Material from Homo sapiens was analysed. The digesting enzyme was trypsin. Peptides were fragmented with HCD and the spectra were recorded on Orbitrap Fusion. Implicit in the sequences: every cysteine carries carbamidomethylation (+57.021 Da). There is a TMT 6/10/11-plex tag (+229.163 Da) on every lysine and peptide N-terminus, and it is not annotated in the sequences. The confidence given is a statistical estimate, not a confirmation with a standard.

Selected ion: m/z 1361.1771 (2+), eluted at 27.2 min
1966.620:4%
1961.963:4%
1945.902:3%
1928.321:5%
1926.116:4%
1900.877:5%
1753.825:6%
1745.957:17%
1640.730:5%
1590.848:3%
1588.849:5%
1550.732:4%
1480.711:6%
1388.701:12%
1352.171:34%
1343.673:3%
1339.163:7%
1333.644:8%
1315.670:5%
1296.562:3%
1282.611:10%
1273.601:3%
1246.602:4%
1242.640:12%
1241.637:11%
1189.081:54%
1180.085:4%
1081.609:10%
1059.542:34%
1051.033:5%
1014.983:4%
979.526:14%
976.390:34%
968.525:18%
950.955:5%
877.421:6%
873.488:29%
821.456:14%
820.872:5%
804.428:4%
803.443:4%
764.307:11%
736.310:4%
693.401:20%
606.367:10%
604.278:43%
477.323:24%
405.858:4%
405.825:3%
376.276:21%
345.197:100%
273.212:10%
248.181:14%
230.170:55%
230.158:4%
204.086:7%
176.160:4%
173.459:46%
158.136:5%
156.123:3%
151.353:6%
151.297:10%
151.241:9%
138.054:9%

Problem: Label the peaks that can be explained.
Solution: 345.197 -> b1+, 230.170 -> cleaved tag, 1189.081 -> y16++, 604.278 -> b4+, 976.390 -> b7+, 1352.171 -> parent-H2O++, 1059.542 -> y13++, 873.488 -> y10++, 477.323 -> y2+, 376.276 -> y1+, 693.401 -> y4+, 968.525 -> y6+, 1745.957 -> y10+, 979.526 -> y12++, 821.456 -> y5+, 1242.640 -> y8+ M+1, 1388.701 -> y9+, 1241.637 -> y8+, 764.307 -> b5+, 1081.609 -> y7+, 606.367 -> y3+, 1333.644 -> b8+, 1753.825 -> b11+, 1480.711 -> b9+, 877.421 -> b11++, 1900.877 -> b12+, 1051.033 -> y13-NH3++, 1640.730 -> b10+, 820.872 -> b10++, 950.955 -> b12++, 804.428 -> y5-NH3+, 1014.983 -> b13++, 736.310 -> a5+, 803.443 -> y5-H2O+, 1180.085 -> y16-H2O++

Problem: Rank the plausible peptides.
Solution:
  N(deam)GSDCPDKFCLFQSETK [0.99]

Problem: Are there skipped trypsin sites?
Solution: 1 missed, following K8.

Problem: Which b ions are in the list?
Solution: b1, b4, b5, b7, b8, b9, b10, b11, b12 and b13.